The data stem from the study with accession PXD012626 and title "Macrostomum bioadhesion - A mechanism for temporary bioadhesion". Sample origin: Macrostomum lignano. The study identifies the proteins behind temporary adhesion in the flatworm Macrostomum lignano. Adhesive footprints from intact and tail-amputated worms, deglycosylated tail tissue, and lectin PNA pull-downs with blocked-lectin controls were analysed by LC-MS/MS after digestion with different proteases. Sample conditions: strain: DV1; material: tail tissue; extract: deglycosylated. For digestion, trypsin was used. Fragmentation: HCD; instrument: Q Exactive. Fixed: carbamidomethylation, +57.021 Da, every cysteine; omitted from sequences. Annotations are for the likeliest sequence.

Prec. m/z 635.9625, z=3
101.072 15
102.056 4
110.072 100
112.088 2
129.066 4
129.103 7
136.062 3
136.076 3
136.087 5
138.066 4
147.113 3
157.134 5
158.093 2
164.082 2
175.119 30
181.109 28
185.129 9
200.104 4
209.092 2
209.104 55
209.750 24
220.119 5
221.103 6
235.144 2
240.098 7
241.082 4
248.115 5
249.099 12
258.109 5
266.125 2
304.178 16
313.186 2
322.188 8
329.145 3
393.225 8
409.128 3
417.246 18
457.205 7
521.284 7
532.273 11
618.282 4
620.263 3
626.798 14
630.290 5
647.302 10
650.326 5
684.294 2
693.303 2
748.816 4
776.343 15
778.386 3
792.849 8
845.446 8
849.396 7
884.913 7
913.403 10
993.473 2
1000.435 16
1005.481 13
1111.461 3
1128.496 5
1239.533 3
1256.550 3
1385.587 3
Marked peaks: imm(Q) 101.072; imm(E) 102.056; imm(H) 110.072; imm(R-17) 112.088; internal AL-28 157.134; y1-17 158.093; y1 175.119; a2 181.109; internal AL 185.129; internal AQ 200.104; b2 209.104; internal QE-18 240.098; internal QE 258.109; b3-18 304.178; internal LAQ 313.186; b3 322.188; internal AQE 329.145; b4 393.225; y3 417.246; y7^2+ 457.205; b5 521.284; y4 532.273; y10-17^2+ 620.263; b11^2+ 630.290; y5 647.302; b6 650.326; y11-18^2+ 684.294; y11^2+ 693.303; y12-17^2+ 748.816; y6 776.343; b7 778.386; y13^2+ 792.849; y14^2+ 849.396; y15^2+ 884.913; y7 913.403; b9 993.473; y8 1000.435; y9-17 1111.461; y9 1128.496; y10-17 1239.533; y10 1256.550; y11 1385.587
First choice: HALAQEQQSHEDDLER (99%)
Molecular formula: C77H120N26O31 | Precursor mass error: +2.3 ppm | Explained intensity: 77% | Backbone bonds with an ion: 14 of 15 | Precursor neutral mass: 1904.866 Da | Order not fixed by the main ion series: L14-E15